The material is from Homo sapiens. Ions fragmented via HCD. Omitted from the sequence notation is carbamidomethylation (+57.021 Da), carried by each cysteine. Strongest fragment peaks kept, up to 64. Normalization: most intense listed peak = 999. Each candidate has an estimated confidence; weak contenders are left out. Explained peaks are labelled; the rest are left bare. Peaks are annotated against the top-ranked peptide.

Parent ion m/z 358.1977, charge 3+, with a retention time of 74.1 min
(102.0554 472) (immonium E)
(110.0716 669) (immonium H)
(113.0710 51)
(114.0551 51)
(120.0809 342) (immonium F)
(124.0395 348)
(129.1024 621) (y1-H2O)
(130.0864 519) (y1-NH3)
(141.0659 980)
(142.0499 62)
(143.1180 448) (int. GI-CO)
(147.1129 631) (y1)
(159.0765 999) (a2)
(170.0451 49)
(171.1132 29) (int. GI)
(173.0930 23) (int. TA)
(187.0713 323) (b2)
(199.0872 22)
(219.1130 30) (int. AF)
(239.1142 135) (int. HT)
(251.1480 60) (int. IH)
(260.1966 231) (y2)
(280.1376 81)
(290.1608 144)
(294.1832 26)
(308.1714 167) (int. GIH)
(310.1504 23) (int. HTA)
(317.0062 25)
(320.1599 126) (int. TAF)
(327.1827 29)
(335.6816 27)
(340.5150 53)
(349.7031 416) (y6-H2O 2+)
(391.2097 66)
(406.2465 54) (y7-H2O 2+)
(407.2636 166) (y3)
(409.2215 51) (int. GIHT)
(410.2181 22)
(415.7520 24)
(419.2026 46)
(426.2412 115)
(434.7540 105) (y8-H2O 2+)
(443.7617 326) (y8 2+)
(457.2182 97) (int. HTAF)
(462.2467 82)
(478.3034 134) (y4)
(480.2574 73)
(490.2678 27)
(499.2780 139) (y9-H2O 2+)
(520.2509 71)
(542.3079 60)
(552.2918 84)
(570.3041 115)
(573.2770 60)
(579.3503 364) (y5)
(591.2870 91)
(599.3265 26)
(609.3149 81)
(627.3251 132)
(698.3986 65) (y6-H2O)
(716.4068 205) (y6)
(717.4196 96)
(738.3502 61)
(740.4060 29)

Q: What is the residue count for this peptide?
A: Number of residues: 10.

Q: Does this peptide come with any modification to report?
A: No modification to report.

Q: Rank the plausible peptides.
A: GEGIHTAFLK
Reliability: confident

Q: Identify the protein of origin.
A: Carbamoyl-phosphate synthase [ammonia], mitochondrial (CPS1, P31327), residues 1339 to 1348.